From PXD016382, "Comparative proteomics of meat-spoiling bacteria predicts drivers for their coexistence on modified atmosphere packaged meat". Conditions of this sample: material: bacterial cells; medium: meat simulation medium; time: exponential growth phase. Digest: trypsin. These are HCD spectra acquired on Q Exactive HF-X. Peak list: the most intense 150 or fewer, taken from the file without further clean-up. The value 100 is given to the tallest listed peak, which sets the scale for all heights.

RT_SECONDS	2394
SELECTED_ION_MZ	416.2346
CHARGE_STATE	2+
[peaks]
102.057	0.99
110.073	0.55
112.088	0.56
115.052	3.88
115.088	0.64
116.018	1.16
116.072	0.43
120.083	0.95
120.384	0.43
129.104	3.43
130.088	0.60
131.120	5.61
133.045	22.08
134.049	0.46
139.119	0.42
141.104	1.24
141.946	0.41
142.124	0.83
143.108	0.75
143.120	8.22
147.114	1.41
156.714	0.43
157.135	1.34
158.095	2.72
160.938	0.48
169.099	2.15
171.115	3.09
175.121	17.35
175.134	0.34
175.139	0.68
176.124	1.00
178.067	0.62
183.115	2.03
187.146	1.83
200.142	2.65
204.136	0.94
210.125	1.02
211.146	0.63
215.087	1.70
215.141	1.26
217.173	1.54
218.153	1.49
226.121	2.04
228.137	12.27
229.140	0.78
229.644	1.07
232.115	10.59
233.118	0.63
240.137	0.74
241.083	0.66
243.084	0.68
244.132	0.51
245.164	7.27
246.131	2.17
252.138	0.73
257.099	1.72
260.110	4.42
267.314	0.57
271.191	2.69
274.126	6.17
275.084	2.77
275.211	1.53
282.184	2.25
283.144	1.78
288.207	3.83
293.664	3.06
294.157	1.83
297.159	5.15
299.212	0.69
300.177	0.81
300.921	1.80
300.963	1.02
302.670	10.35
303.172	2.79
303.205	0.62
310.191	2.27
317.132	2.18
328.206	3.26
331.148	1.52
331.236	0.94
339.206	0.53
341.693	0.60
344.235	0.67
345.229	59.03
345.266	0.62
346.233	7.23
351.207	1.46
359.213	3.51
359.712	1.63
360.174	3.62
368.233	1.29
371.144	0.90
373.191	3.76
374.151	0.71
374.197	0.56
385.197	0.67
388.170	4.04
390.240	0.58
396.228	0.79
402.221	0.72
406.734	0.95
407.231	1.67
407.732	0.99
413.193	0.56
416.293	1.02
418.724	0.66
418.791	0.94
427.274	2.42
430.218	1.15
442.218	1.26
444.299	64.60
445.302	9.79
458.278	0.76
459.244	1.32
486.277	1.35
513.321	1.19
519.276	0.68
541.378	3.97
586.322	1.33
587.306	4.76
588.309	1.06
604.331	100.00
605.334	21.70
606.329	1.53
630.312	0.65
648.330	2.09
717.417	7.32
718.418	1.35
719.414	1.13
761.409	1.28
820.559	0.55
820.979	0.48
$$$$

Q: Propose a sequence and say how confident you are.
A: GGLC[+57.0215]VGIR (very high)

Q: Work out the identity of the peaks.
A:
imm(R-NH3)	112.09
b2+	115.05
imm(C(cam))	133.05
imm(C(cam)) 13C	134.05
int GL-CO	143.12
y1-NH3+	158.10
int GL	171.12
y1+	175.12
y1+ 13C	176.12
a3+	200.14
b3-H2O+	210.13
b3+	228.14
b3+ 13C	229.14
int C[+57.0215]V-CO	232.12
int C[+57.0215]V-CO 13C	233.12
int LC[+57.0215]-CO	246.13
int C[+57.0215]V	260.11
int LC[+57.0215]	274.13
y2+	288.21
y5-NH3++	294.16
y5++	302.67
y5++ 13C	303.17
int C[+57.0215]VG	317.13
y3-NH3+	328.21
int GLC[+57.0215]	331.15
y3+	345.23
y3+ 13C	346.23
y6++	359.21
y6++ 13C	359.71
a4+	360.17
b4+	388.17
precursor-H2O++	407.23
precursor-H2O++ 13C	407.73
y4-NH3+	427.27
int GLC[+57.0215]V	430.22
y4+	444.30
y4+ 13C	445.30
y5-NH3+	587.31
y5-NH3+ 13C	588.31
y5+	604.33
y5+ 13C	605.33
y6+	717.42
y6+ 13C	718.42

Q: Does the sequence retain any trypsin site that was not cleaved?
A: None were missed.

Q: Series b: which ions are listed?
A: b2, b3 and b4.

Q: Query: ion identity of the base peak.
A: mz=604.331; ion=y5+; description=the last 5 residues (CVGIR), charge 1+

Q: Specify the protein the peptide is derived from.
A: ATP-dependent 6-phosphofructokinase (pfkA, A0A2R8A0G9, Carnobacterium divergens), residues 280 to 287; the same sequence is also encoded elsewhere (other genes: 1).